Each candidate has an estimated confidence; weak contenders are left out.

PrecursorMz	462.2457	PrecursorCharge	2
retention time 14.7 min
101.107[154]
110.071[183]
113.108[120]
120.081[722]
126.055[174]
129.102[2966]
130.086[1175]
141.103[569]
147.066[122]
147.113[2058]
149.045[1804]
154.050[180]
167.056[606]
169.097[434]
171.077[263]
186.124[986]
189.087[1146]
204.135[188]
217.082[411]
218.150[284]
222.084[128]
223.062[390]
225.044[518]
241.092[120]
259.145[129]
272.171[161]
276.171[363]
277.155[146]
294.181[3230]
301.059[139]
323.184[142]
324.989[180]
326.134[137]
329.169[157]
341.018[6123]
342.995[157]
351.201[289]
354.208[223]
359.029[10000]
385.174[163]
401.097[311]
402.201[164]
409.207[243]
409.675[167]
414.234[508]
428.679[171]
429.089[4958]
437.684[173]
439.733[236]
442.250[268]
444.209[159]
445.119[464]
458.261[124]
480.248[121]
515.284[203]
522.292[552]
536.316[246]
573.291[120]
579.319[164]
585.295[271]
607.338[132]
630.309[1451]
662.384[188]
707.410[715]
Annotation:
- 101.107: imm K
- 120.081: imm F
- 129.102: y1-H2O+
- 130.086: y1-NH3+
- 147.113: y1+
- 189.087: a2+
- 217.082: b2+
- 276.171: y2-H2O+
- 277.155: y2-NH3+
- 294.181: y2+
- 354.208: y5++
- 385.174: b3-NH3+
- 402.201: b3+
- 409.207: y3+
- 414.234: int. K(+57.02)LD
- 515.284: b4+
- 522.292: y4+
- 630.309: b5+
- 707.410: y5+
Ranking:
- SEK(+57.02)LDFK | fairly confident
Theoretical neutral mass: 922.4760 Da
Precursor mass error: +0.9 ppm
Bonds covered: 5 of 6
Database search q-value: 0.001
Protein match: Microtubule-associated protein tau (MAPT, P10636)
Residues: 658-664
Protein's organism: Homo sapiens
Precursor neutral mass: 922.477 Da

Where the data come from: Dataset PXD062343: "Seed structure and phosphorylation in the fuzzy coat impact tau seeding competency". Organism of origin: Homo sapiens. Experimental condition: treatment: GSK3 beta + SAPK4 (MAPK13) + CK1 delta kinases. Digestion protease: trypsin. Instrument and fragmentation method: Orbitrap Exploris 480, HCD.